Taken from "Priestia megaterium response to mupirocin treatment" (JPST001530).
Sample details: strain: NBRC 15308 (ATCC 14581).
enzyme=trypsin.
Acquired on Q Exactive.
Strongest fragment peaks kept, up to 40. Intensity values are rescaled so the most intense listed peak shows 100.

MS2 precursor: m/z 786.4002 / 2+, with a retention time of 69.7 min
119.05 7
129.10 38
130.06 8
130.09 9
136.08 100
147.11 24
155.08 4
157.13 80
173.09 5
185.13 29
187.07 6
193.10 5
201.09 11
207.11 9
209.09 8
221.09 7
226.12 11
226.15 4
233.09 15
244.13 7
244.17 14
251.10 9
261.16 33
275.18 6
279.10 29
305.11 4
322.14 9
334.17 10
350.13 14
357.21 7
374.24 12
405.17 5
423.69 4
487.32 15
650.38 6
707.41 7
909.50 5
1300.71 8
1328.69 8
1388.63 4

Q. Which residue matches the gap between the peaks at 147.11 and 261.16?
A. For a gap of 114.05, the match is asparagine (N), with residue mass 114.04.

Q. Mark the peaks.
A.
y1	147.11
y2	261.16
y3	374.24
y4	487.32
y5	650.38
y6	707.41
y8	909.50
b2	185.13
y1-18	129.10
y1-17	130.09
y2-17	244.13
y3-17	357.21
a2	157.13
AE-28 internal	173.09
DA internal	187.07
GY-28 internal	193.10
AE internal	201.09
GY internal	221.09
YD-28 internal	251.10
YD internal	279.10
TGY internal	322.14
GYL internal	334.17
YDA internal	350.13
Imm-Y	136.08

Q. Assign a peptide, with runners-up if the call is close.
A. AIYDAETTGYLLNK
Conf.: 99%

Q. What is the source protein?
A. DNA polymerase III PolC-type (polC, A0A0B6ASF2), residues 566 to 579.

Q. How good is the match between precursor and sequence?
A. The theoretical m/z is 786.4012, which gives an error of -1.3 ppm.